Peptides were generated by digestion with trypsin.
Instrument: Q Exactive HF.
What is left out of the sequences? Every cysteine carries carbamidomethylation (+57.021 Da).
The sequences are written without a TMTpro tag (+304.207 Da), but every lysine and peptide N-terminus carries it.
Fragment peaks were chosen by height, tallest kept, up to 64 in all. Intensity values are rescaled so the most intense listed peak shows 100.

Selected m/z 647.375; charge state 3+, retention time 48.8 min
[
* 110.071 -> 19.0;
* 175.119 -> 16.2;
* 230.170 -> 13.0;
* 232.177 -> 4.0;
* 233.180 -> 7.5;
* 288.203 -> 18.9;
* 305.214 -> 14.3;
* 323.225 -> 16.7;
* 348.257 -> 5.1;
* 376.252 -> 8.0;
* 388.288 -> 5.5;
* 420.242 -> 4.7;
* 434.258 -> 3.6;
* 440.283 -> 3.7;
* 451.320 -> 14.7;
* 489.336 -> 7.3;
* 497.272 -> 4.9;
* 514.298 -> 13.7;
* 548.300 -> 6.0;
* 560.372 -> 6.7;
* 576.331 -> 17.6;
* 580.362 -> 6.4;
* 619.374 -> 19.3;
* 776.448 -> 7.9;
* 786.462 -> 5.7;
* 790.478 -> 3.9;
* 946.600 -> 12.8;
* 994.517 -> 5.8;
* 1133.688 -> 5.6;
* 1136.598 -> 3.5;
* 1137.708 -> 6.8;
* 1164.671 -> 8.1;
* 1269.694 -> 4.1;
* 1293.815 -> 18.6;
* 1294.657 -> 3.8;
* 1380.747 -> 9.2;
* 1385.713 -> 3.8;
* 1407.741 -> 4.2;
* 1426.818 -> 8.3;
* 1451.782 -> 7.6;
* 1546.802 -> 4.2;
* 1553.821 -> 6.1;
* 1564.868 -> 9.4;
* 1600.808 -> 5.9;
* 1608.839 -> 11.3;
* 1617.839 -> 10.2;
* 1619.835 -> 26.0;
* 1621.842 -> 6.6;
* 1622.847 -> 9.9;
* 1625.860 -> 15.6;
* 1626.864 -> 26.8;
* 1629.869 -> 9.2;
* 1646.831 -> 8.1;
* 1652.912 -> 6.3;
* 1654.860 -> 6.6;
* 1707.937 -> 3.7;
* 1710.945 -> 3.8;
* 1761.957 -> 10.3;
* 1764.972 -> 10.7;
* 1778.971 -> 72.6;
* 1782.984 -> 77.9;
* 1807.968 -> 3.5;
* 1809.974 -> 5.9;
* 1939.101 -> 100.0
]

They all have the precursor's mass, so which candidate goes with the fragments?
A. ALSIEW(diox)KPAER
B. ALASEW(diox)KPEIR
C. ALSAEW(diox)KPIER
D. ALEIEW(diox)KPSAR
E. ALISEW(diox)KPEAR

Chosen: B (ALASEW(diox)KPEIR). In terms of matched b and y ions, the counts are 5 for A, 15 for B, 11 for C, 5 for D and 5 for E.

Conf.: strong
Interpreted peaks: 175.119 -> y1, 288.203 -> y2, 305.214 -> cleaved tag, 348.257 -> a1, 376.252 -> b1, 489.336 -> b2, 497.272 -> y4-NH3, 514.298 -> y4, 560.372 -> b3, 776.448 -> b5, 946.600 -> y5, 994.517 -> b6, 1164.671 -> y6, 1380.747 -> y8, 1426.818 -> b7, 1451.782 -> y9, 1564.868 -> y10, 1652.912 -> b9